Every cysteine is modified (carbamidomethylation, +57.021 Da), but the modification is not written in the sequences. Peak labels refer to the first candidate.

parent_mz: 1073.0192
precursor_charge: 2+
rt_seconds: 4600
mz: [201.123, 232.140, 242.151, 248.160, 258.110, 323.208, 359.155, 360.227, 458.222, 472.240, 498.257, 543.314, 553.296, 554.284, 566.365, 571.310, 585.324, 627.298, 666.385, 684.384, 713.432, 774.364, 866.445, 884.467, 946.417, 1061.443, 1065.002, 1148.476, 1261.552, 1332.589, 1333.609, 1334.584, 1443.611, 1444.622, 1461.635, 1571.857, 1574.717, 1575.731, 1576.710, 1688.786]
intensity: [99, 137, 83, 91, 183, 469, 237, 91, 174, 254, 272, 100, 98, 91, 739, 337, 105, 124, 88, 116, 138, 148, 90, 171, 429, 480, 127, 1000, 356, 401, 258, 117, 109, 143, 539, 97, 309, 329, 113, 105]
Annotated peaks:
ion	m/z
y2	248.160
y4	498.257
y5	627.298
y6	774.364
y8	946.417
y9	1061.443
y10	1148.476
y11	1261.552
y12	1332.589
y13	1461.635
y14	1574.717
b2	201.123
b4	458.222
b5	571.310
b6	684.384
b8	884.467
y13-H2O	1443.611
y13-NH3	1444.622
b5-H2O	553.296
b5-NH3	554.284
b6-H2O	666.385
b8-H2O	866.445
a5	543.314
int QL	242.151
int EQ	258.110
int TEQ	359.155
int TEQL	472.240
y14 isotope	1575.731
First choice: VTEQLIEAISN(+0.98)GDFESYTK
Estimated confidence: very high, 99%
PTMs: deamidation on N11
Formula: C94H145N21O36
Calculated monoisotopic mass: 2144.0161 Da
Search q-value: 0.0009
Neutral mass: 2144.024 Da
Order taken from the database: V1-T2, E3-Q4, G12-D13, S16-Y17, T18-K19

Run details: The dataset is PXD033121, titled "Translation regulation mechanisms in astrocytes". This one is from Mus musculus. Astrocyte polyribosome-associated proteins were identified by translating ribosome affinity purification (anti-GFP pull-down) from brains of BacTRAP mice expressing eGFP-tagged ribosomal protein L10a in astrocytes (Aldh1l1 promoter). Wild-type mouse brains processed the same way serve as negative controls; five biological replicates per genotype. Digested with trypsin. Instrument: Q Exactive HF, HCD.